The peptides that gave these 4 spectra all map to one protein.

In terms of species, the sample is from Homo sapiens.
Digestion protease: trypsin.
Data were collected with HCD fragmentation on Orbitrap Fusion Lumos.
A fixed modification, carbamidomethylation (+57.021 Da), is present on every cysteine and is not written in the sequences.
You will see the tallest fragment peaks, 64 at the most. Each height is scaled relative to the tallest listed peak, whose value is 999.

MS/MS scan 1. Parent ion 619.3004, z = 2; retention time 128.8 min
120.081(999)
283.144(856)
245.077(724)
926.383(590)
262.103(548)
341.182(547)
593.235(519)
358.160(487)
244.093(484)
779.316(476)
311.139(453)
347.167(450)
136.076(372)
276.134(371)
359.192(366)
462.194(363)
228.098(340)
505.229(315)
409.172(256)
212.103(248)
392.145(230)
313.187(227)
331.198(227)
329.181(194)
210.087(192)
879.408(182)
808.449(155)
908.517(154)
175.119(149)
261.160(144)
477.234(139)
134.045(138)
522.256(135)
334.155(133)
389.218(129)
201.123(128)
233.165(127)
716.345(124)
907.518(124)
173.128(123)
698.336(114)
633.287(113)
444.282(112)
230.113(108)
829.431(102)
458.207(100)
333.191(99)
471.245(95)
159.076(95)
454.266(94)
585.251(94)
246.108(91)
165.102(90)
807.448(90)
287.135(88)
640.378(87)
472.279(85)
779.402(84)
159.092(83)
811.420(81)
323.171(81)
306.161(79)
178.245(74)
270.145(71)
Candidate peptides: {"ASSIIDELFQD": "almost certain"}
Peak assignments: 134.045 = y1 | 262.103 = y2 | 409.172 = y3 | 522.256 = y4 | 879.408 = y7 | 159.076 = b2 | 246.108 = b3 | 359.192 = b4 | 472.279 = b5 | 716.345 = b7 | 829.431 = b8 | 244.093 = y2-H2O | 245.077 = y2-NH3 | 392.145 = y3-NH3 | 505.229 = y4-NH3 | 633.287 = y5-H2O | 228.098 = b3-H2O | 341.182 = b4-H2O | 454.266 = b5-H2O | 698.336 = b7-H2O | 811.420 = b8-H2O | 331.198 = a4 | 444.282 = a5 | 173.128 = internal SI-CO | 201.123 = internal SI | 233.165 = internal LF-CO | 261.160 = internal LF | 276.134 = internal FQ | 358.160 = internal IDE | 389.218 = internal LFQ | 471.245 = internal IIDE | 120.081 = imm(F)

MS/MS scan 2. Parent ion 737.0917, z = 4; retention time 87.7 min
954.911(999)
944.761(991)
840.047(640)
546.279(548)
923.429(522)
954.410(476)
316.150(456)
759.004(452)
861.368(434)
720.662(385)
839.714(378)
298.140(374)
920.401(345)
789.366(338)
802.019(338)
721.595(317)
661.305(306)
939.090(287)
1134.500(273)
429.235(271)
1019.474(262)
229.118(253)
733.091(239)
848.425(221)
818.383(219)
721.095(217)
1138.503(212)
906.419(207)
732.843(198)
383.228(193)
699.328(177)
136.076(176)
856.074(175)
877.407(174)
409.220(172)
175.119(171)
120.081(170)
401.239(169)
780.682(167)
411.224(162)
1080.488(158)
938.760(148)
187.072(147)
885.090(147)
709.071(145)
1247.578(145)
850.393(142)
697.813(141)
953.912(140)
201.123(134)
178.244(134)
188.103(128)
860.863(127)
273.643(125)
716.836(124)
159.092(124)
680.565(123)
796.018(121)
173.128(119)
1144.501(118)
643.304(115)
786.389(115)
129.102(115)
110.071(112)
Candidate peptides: {"IDSLLEN[Deamidated]DRQQTHM[Oxidation]LDVMQDHFSR": "highly likely"}
Peak assignments: 175.119 = y1 | 409.220 = y3 | 546.279 = y4 | 273.643 = y4(2+) | 661.305 = y5 | 789.366 = y6 | 920.401 = y7 | 1019.474 = y8 | 1134.500 = y9 | 1247.578 = y10 | 697.813 = y11(2+) | 1080.488 = y17(2+) | 720.662 = y17(3+) | 759.004 = y18(3+) | 802.019 = y19(3+) | 839.714 = y20(3+) | 877.407 = y21(3+) | 944.761 = y23(3+) | 229.118 = b2 | 316.150 = b3 | 429.235 = b4 | 786.389 = b7 | 298.140 = b3-H2O | 411.224 = b4-H2O | 699.328 = b12-NH3(2+) | 201.123 = a2 | 401.239 = a4 | 721.095 = precursor-CH4SO(4+) | 732.843 = precursor-NH3(4+) | 110.071 = imm(H) | 120.081 = imm(F) | 733.091 = precursor-NH3(4+) 13C | 840.047 = y20(3+) 13C

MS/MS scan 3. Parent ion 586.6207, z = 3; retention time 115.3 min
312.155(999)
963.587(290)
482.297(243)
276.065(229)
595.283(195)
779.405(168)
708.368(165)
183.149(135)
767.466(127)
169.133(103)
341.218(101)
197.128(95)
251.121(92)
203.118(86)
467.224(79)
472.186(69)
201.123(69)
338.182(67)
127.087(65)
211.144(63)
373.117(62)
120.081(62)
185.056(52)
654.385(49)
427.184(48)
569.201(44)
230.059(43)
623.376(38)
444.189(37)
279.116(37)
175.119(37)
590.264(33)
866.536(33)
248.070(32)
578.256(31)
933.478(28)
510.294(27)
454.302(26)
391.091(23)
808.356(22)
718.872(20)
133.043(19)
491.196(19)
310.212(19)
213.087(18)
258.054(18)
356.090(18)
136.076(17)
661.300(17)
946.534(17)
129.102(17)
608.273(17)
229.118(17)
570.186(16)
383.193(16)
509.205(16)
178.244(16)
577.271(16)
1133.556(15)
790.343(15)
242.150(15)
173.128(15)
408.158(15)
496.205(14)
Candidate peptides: {"FMETVAEK[Carbamyl]ALQEYR": "highly likely"}
Peak assignments: 175.119 = y1 | 338.182 = y2 | 467.224 = y3 | 595.283 = y4 | 708.368 = y5 | 779.405 = y6 | 279.116 = b2 | 408.158 = b3 | 509.205 = b4 | 608.273 = b5 | 808.356 = b7 | 577.271 = y4-H2O | 578.256 = y4-NH3 | 933.478 = y7-NH3 | 1133.556 = y9-NH3 | 491.196 = b4-H2O | 590.264 = b5-H2O | 661.300 = b6-H2O | 790.343 = b7-H2O | 251.121 = a2 | 120.081 = imm(F) | 136.076 = imm(Y)

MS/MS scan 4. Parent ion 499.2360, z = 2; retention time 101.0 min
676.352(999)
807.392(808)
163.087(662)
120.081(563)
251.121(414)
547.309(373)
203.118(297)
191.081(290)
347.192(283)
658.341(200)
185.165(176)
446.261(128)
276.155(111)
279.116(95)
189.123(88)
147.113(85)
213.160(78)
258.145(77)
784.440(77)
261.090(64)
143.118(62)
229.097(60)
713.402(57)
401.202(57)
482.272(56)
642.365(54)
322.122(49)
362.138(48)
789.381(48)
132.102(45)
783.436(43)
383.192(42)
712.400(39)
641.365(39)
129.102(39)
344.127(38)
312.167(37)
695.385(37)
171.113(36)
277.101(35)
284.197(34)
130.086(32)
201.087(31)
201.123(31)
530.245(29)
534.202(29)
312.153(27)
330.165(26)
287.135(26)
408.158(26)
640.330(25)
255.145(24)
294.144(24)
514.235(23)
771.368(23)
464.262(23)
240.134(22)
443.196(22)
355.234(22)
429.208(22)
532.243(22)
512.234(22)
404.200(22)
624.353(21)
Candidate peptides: {"[Carbamyl]-FMETVAEK": "highly likely"}
Peak assignments: 147.113 = y1 | 276.155 = y2 | 347.192 = y3 | 446.261 = y4 | 547.309 = y5 | 676.352 = y6 | 807.392 = y7 | 404.200 = y7(2+) | 191.081 = b1 | 322.122 = b2 | 129.102 = y1-H2O | 130.086 = y1-NH3 | 258.145 = y2-H2O | 330.165 = y3-NH3 | 658.341 = y6-H2O | 789.381 = y7-H2O | 534.202 = b4-H2O | 163.087 = a1 | 143.118 = internal VA-CO | 171.113 = internal VA | 201.087 = internal AE | 201.123 = internal TV | 261.090 = internal ME | 344.127 = internal MET-H2O | 362.138 = internal MET | 401.202 = internal ETVA | 120.081 = imm(F)

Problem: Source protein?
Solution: Clusterin (CLU, P10909).

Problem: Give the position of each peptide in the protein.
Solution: IDSLLENDRQQTHMLDVMQDHFSR (159-182), ASSIIDELFQD (183-193), FMETVAEK (430-437), FMETVAEKALQEYR (430-443).

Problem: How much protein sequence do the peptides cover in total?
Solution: 49 of 449 residues; coverage 11%.